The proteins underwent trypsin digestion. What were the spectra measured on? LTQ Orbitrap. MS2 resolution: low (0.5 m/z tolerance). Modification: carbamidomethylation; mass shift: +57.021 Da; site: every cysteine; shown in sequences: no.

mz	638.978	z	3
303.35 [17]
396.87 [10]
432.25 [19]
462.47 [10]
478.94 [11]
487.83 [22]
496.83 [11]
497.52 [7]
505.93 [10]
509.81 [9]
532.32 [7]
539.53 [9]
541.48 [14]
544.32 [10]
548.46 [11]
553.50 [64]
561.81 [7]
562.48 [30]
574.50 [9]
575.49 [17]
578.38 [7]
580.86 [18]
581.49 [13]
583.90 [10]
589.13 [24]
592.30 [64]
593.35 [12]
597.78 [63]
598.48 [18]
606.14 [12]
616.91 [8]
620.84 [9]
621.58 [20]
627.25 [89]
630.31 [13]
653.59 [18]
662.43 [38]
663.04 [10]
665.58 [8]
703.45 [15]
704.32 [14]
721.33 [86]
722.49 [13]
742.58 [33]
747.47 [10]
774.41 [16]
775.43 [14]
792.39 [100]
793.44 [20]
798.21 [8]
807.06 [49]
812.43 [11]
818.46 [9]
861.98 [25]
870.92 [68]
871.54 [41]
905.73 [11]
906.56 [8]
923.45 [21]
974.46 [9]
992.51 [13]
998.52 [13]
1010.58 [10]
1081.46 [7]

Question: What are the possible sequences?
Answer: VGHINIIASSMAECEQR
Assignment confidence: confident, 99%

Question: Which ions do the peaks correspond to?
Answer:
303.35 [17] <y2>
396.87 [10] <y6^2>
432.25 [19] <y3>
462.47 [10] <y7^2>
478.94 [11] <unknown>
487.83 [22] <b10-H2O^2>
496.83 [11] <b10^2 or y8-H2O^2>
497.52 [7] <unknown>
505.93 [10] <y8^2>
509.81 [9] <unknown>
532.32 [7] <unknown>
539.53 [9] <unknown>
541.48 [14] <unknown>
544.32 [10] <unknown>
548.46 [11] <unknown>
553.50 [64] <b11-H2O^2>
561.81 [7] <unknown>
562.48 [30] <b11^2>
574.50 [9] <unknown>
575.49 [17] <unknown>
578.38 [7] <unknown>
580.86 [18] <unknown>
581.49 [13] <unknown>
583.90 [10] <unknown>
589.13 [24] <unknown>
592.30 [64] <y4>
593.35 [12] <y4 13C>
597.78 [63] <b12^2>
598.48 [18] <unknown>
606.14 [12] <unknown>
616.91 [8] <unknown>
620.84 [9] <unknown>
621.58 [20] <unknown>
627.25 [89] <unknown>
630.31 [13] <unknown>
653.59 [18] <unknown>
662.43 [38] <b13^2>
663.04 [10] <unknown>
665.58 [8] <unknown>
703.45 [15] <unknown>
704.32 [14] <unknown>
721.33 [86] <y5>
722.49 [13] <y5 13C>
742.58 [33] <b14^2>
747.47 [10] <b7>
774.41 [16] <y6-H2O>
775.43 [14] <unknown>
792.39 [100] <y6>
793.44 [20] <y6 13C>
798.21 [8] <unknown>
807.06 [49] <b15^2>
812.43 [11] <unknown>
818.46 [9] <b8>
861.98 [25] <b16-H2O^2>
870.92 [68] <b16^2>
871.54 [41] <unknown>
905.73 [11] <unknown>
906.56 [8] <unknown>
923.45 [21] <y7>
974.46 [9] <unknown>
992.51 [13] <b10>
998.52 [13] <unknown>
1010.58 [10] <y8>
1081.46 [7] <unknown>

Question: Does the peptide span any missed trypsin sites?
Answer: None were missed.

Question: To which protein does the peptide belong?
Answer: Phosphoribosylaminoimidazole carboxylase (ADE2, P21264), residues 359 to 375.

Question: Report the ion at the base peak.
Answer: At m/z 792.39: y6, corresponding to the last 6 residues (AECEQR), charge 1+.